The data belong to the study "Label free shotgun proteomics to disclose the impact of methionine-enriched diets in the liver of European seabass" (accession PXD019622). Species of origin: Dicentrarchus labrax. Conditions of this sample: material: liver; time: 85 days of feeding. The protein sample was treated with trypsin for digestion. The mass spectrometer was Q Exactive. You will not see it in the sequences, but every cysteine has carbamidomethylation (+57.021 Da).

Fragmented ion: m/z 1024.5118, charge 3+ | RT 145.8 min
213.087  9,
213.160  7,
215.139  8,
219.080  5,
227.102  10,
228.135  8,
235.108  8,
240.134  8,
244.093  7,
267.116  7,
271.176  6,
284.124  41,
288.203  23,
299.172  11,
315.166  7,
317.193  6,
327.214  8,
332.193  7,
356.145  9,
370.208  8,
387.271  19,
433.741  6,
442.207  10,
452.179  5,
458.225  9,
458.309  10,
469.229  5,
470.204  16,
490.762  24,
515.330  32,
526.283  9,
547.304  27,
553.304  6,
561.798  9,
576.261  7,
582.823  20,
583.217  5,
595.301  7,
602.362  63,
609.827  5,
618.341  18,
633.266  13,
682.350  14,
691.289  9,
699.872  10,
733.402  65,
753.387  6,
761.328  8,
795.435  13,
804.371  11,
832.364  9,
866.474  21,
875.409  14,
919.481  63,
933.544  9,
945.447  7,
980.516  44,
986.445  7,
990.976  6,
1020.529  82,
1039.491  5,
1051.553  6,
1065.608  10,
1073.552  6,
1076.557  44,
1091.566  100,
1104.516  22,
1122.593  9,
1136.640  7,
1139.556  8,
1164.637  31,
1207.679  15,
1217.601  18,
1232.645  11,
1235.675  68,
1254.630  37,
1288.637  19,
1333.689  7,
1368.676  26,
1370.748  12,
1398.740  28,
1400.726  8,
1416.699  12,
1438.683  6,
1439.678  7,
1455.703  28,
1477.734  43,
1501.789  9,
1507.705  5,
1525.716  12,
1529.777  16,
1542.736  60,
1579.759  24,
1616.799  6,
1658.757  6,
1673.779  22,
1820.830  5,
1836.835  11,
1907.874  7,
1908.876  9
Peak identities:
288.203: y2
387.271: y3
458.309: y4
515.330: y5
602.362: y6
733.402: y7
919.481: y8
1020.529: y9
1091.566: y10
1254.630: y11
1368.676: y12
1455.703: y13
1542.736: y14
1673.779: y15
1836.835: y16
1907.874: y17
327.214: b3
553.304: b5
682.350: b6
795.435: b7
866.474: b8
433.741: b8(2+)
980.516: b9
490.762: b9(2+)
547.304: b10(2+)
1164.637: b11
582.823: b11(2+)
1235.675: b12
618.341: b12(2+)
1398.740: b13
699.872: b13(2+)
1529.777: b14
1616.799: b15
990.976: b18(2+)
271.176: y2-17
1073.552: y10-18
1438.683: y13-17
1525.716: y14-17
609.827: b12-17(2+)
1136.640: a11
1207.679: a12
1370.748: a13
1501.789: a14
213.160: int. VI
219.080: int. MS
227.102: int. PE
228.135: int. NL
235.108: int. AY
299.172: int. IAN
315.166: int. SGAV
356.145: int. PEE
370.208: int. ANLA
452.179: int. SSNY
469.229: int. PEEI
1439.678: y13-17+i
1908.876: y17+i
Candidate: LGRPEEIANLAAYMSSNYATWMSGAVIR
Certainty: 0.99
PTMs: none | Formula: C135H211N37O41S2 | Monoisotopic mass: 3070.5005 Da | Mass error: +4.3 ppm | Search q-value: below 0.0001 | Protein: 2,4-dienoyl-CoA reductase [(3E)-enoyl-CoA-producing], mitochondrial (decr1, A0A8P4KTI0) | Position in protein: 284-311 | Neutral mass: 3070.514 Da